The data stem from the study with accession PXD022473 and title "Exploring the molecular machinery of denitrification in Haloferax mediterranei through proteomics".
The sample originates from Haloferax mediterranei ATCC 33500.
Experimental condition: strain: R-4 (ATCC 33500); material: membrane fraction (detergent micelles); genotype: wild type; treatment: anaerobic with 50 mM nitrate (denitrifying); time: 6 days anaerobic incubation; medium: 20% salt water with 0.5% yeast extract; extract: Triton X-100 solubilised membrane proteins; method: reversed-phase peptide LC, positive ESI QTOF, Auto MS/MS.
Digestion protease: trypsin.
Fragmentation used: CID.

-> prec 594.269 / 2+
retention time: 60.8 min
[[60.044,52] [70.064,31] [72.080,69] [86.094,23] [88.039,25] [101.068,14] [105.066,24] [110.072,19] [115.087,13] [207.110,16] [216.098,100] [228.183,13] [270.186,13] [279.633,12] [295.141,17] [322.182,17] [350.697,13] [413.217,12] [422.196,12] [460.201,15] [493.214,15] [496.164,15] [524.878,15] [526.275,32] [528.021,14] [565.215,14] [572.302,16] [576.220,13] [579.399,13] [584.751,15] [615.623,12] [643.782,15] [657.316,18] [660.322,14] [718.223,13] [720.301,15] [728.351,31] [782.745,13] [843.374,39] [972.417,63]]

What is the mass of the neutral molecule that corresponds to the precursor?
The expression (m/z − 1.00728) × 2 evaluates to 1186.523 Da.

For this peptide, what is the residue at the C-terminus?
R = arginine.

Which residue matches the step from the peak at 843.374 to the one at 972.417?
A residue mass of 129.043, that of glutamate (E), matches the observed gap of 129.043.

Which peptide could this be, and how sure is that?
SQEDAMGFFR [0.90]

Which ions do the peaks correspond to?
60.044 = a1; 88.039 = Imm-D; 216.098 = b2; 295.141 = internal FF; 322.182 = y2; 422.196 = y7++; 526.275 = y4; 657.316 = y5; 728.351 = y6; 843.374 = y7; 972.417 = y8